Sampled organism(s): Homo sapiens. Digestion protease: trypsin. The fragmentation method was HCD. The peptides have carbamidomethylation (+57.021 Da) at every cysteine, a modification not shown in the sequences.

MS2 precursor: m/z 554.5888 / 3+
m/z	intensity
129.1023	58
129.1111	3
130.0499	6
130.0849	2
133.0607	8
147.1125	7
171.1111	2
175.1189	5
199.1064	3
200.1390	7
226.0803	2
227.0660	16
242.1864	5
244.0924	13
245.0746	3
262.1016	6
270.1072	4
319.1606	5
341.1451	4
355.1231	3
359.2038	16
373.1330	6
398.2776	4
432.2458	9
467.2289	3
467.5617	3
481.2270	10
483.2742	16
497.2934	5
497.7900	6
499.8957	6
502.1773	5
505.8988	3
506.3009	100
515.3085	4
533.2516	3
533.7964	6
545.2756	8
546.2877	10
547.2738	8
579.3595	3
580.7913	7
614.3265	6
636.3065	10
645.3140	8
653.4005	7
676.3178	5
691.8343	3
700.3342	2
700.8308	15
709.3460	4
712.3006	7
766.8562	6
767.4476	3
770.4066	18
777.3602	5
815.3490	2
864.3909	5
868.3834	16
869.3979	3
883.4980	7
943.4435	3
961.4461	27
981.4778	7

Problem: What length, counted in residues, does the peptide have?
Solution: The peptide has 15 residues.

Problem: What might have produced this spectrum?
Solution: {"(ac)-SDQEAKPSTEDLGDK": 0.99}

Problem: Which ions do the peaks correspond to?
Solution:
m/z 147.1125: y1
m/z 319.1606: y3
m/z 432.2458: y4
m/z 547.2738: y5
m/z 676.3178: y6
m/z 777.3602: y7
m/z 864.3909: y8
m/z 961.4461: y9
m/z 481.2270: y9(2+)
m/z 545.2756: y10(2+)
m/z 580.7913: y11(2+)
m/z 645.3140: y12(2+)
m/z 709.3460: y13(2+)
m/z 766.8562: y14(2+)
m/z 130.0499: b1
m/z 245.0746: b2
m/z 373.1330: b3
m/z 502.1773: b4
m/z 129.1023: y1-H2O
m/z 130.0849: y1-NH3
m/z 943.4435: y9-H2O
m/z 636.3065: y12-H2O(2+)
m/z 700.3342: y13-H2O(2+)
m/z 700.8308: y13-NH3(2+)
m/z 227.0660: b2-H2O
m/z 355.1231: b3-H2O

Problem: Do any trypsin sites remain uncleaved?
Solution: No site was missed.

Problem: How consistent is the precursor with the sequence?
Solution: The expected m/z is 554.5882, making the error +1.1 ppm.